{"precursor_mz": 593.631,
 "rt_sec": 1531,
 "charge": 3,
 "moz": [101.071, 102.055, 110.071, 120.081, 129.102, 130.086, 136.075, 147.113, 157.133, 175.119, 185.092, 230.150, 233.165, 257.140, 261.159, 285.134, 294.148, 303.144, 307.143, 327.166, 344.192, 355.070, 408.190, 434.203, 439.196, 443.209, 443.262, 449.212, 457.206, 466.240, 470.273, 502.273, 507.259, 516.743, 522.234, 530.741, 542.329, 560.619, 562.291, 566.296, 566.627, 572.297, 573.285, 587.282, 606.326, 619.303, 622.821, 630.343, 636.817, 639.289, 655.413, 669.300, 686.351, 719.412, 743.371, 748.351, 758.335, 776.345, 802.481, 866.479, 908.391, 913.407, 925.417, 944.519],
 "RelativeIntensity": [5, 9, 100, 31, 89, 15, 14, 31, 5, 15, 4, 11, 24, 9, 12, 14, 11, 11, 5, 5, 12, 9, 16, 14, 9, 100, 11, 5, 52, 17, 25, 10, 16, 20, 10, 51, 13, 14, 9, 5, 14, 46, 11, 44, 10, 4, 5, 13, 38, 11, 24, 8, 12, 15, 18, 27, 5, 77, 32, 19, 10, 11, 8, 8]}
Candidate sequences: {"YREW[Trp->Kynurenin]HHFLVVNM[Oxidation]K": "probable"}
Mods: oxidation to kynurenine on W4 and oxidation on M12; Molecular formula: C82H119N23O20S; Calculated monoisotopic mass: 1777.8722 Da; Backbone bonds with an ion: 10 of 12; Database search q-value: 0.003; Measured neutral mass: 1777.871 Da; Order not shown by the fragments: Y1-E3
Fragment assignments: 110.071 = imm(H), 129.102 = y(1)-H2O, 776.345 = b(5), 457.206 = b(6)²⁺, 530.741 = b(7)²⁺, 572.297 = p-CH4SO³⁺, 587.282 = b(8)²⁺, 636.817 = b(9)²⁺, 802.481 = y(7)-CH4SO, 147.113 = y(1), 120.081 = imm(F), 748.351 = a(5), 470.273 = y(8)-CH4SO²⁺, 655.413 = y(6)-CH4SO, 233.165 = internal FL-CO, 866.479 = y(7), 743.371 = b(11)²⁺, 408.190 = y(3), 507.259 = y(4), 719.412 = y(6), 130.086 = y(1)-NH3, 285.134 = internal HF, 136.075 = imm(Y), 542.329 = y(5)-CH4SO, 686.351 = b(10)²⁺, 261.159 = internal FL, 344.192 = y(3)-CH4SO, 913.407 = b(6), 294.148 = y(2), 443.262 = y(4)-CH4SO, 639.289 = b(4), 230.150 = y(2)-CH4SO, 303.144 = b(2)-NH3, 606.326 = y(5), 502.273 = y(8)²⁺, 257.140 = internal HF-CO, 562.291 = y(9)-NH3²⁺, 102.055 = imm(E), 758.335 = b(5)-H2O, 449.212 = b(3)

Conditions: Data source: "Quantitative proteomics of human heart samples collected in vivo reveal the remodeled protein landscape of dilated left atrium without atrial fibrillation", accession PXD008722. The sample was taken from Homo sapiens. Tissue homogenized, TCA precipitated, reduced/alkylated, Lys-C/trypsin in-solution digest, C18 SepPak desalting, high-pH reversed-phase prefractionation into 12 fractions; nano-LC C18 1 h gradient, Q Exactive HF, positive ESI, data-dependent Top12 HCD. The sample: material: right atrium biopsy; clinical group: mitral valve regurgitation; fraction: 5. For digestion, trypsin was used. Ions fragmented via HCD.